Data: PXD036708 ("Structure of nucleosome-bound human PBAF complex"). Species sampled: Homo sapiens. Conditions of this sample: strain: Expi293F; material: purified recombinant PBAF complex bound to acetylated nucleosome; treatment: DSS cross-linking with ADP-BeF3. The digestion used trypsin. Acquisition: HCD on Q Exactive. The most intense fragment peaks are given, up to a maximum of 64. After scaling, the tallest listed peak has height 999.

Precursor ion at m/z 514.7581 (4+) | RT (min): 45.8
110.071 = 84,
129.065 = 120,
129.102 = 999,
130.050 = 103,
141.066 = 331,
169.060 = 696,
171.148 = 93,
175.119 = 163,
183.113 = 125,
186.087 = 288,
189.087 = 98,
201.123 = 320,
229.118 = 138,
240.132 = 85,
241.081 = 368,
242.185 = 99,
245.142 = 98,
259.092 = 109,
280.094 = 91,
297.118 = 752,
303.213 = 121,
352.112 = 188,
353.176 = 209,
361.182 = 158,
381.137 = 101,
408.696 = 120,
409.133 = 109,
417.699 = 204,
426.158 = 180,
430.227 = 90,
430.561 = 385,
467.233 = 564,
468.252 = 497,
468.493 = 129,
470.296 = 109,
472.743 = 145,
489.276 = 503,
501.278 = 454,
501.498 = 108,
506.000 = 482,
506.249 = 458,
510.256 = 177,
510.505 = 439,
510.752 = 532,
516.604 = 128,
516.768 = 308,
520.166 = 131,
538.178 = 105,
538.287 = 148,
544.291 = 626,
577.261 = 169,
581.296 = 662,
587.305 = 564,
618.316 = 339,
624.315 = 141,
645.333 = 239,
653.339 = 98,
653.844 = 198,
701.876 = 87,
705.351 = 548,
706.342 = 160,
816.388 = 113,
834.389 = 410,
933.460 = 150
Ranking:
1) (pyro)-EGQEEVLKEVVESEGERK (fair)
Observed mass: 2055.003 Da
Peaks accounted for:
129.102 y1-H2O
141.066 a2
169.060 b2
186.087 internal GQ
201.123 internal EV-CO
229.118 internal EV
241.081 internal EE-H2O
242.185 internal LK
245.142 y4²⁺
259.092 internal EE
280.094 b3-NH3
297.118 b3
303.213 y2
353.176 y6²⁺
408.696 y7-H2O²⁺
409.133 b4-NH3
417.699 y7²⁺
426.158 b4
430.561 y11³⁺
467.233 y8²⁺
468.252 y12³⁺
470.296 internal EVLK
472.743 y16⁴⁺
489.276 y4
501.278 y13³⁺
510.256 precursor-H2O⁴⁺
510.505 precursor-NH3⁴⁺
510.752 precursor-NH3⁴⁺ M+1
516.768 y9²⁺
538.178 b5-NH3
544.291 y14³⁺
581.296 y10²⁺
587.305 y15³⁺
618.316 y5
645.333 y11²⁺
701.876 y12²⁺
705.351 y6
816.388 y7-H2O
834.389 y7
933.460 y8